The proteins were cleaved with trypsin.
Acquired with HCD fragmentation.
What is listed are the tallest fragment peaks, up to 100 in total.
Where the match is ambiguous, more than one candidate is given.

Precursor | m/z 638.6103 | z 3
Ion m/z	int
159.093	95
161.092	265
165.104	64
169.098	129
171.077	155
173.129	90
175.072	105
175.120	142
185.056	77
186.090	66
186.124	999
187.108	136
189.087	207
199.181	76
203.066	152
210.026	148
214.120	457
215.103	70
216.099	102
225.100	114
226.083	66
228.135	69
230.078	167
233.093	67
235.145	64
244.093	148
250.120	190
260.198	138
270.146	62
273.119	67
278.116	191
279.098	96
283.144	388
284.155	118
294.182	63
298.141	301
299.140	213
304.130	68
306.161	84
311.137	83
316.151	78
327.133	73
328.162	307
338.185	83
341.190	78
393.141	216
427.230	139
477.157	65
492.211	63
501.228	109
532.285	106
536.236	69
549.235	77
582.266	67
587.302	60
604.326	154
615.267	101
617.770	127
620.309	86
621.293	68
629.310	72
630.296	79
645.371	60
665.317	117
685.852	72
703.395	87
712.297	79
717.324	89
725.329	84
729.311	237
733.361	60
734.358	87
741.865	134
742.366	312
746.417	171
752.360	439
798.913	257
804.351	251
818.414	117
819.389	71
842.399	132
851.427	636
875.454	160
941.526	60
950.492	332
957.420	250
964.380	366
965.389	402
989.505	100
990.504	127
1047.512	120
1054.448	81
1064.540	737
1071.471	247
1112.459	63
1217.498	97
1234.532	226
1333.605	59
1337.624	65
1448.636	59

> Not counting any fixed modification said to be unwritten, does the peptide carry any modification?
Yes (carbamidomethylation on C13).

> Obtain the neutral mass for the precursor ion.
With 1.00728 as the proton mass, (m/z − 1.00728) × 3 = 1912.809 Da.

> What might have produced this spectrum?
STNYDVYNDLNNC[Carbamidomethyl]GHK
Conf.: 0.99

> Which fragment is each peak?
- 161.092: a2+
- 171.077: b2-H2O+
- 189.087: b2+
- 341.190: y3+
- 501.228: y4+
- 536.236: y9++
- 615.267: y5+
- 617.770: y10++
- 712.297: y6-NH3+
- 729.311: y6+
- 842.399: y7+
- 957.420: y8+
- 1054.448: y9-NH3+
- 1071.471: y9+
- 1217.498: y10-NH3+
- 1234.532: y10+
- 1333.605: y11+
- 1448.636: y12+
Looks chimeric with: NVNVVSNEQFK (2+), giving b2+ 214.120, y2+ 294.182, b3+ 328.162, b4+ 427.230, y6+ 752.360, y7+ 851.427, y8+ 950.492, y9+ 1064.540